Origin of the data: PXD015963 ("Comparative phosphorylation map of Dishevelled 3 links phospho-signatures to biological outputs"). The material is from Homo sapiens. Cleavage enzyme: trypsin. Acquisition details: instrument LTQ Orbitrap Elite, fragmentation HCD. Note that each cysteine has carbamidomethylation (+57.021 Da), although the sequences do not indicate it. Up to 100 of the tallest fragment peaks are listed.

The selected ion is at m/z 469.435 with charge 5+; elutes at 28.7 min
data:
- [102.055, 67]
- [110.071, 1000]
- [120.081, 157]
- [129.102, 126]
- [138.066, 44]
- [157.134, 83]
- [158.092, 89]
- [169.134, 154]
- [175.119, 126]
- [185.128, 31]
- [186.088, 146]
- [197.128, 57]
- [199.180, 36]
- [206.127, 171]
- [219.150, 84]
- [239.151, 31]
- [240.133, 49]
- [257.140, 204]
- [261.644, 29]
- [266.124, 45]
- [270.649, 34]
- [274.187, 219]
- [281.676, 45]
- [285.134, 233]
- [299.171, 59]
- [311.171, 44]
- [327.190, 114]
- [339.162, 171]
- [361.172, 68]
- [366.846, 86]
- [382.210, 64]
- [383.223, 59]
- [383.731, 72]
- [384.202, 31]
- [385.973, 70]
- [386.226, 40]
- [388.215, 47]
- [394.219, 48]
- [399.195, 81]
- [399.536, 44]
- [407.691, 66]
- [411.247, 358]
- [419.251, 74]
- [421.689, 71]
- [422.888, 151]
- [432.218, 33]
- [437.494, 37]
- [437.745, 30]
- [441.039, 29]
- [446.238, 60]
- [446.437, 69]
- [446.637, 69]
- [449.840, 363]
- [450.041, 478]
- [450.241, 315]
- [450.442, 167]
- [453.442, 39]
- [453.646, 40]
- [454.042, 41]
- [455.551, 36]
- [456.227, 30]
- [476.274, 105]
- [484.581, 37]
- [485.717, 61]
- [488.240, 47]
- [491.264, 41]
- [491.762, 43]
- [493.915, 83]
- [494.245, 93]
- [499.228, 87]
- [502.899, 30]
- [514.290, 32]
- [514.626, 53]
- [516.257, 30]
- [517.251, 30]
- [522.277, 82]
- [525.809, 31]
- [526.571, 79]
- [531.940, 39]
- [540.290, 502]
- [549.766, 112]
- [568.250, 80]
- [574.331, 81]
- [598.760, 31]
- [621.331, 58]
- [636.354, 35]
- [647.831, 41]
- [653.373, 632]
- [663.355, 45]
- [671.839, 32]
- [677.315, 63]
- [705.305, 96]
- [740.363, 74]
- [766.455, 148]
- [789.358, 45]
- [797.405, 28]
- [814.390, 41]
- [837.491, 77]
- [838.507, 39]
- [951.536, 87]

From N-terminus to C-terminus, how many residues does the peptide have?
Length: 19 residues.

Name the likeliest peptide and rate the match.
HFVDS(ph)HHQKPVNAIIEHVR, probability 99%

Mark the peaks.
| m/z | ion |
|---|---|
| 110.07 | Imm-H |
| 653.37 | y5+ |
| 540.29 | y4+ |
| 450.04 | prec-H3PO4^5 isotope |
| 449.84 | prec-H3PO4^5 |
| 411.25 | y3+ |
| 450.24 | prec-H3PO4^5 2nd isotope |
| 285.13 | b2+ |
| 274.19 | y2+ |
| 257.14 | a2+ |
| 206.13 | y3++ |
| 450.44 | prec-H3PO4^5 3rd isotope |
| 120.08 | Imm-F |
| 169.13 | int. PV-CO |
| 766.46 | y6+ |
| 186.09 | int. NA |
| 175.12 | y1+ |
| 327.19 | y5++ |
| 549.77 | b9-H3PO4++ |
| 476.27 | y8++ |
| 705.31 | b6-H3PO4+ |
| 158.09 | y1-NH3+ |
| 499.23 | b4+ |
| 951.54 | y8+ |
| 157.13 | int. AI-CO |
| 522.28 | y4-H2O+ |
| 574.33 | y10++ |
| 568.25 | b5-H3PO4+ |
| 526.57 | b13+++ |
| 837.49 | y7+ |
| 740.36 | b13-H3PO4++ |
| 419.25 | y7++ |
| 383.73 | y6++ |
| 421.69 | b7-H3PO4++ |
| 102.06 | Imm-E |
| 382.21 | int. PVNA |
| 485.72 | b8-H3PO4++ |
| 299.17 | int. NAI |
| 383.22 | y10+++ |
| 197.13 | int. PV |
| 514.63 | y13+++ isotope |
| 394.22 | y3-NH3+ |
| 266.12 | int. HQ |
| 789.36 | b13++ |
| 311.17 | int. PVN |
| 647.83 | b11-H3PO4++ |
| 636.35 | y5-NH3+ |
| 270.65 | y4++ |
| 514.29 | y13+++ |
| 525.81 | y9++ |
| 384.20 | b3+ |
| 598.76 | b9++ |
| 185.13 | int. AI |
| 502.90 | b12+++ |
| 261.64 | y4-H2O++ |

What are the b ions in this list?
b2, b3, b4, b9, b12 and b13.

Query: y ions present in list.
y1, y2, y3, y4, y5, y6, y7, y8, y9, y10 and y13.

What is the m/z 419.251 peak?
Ion: y7++. m/z: 419.251. Corresponds to the last 7 residues (AIIEHVR), charge 2+.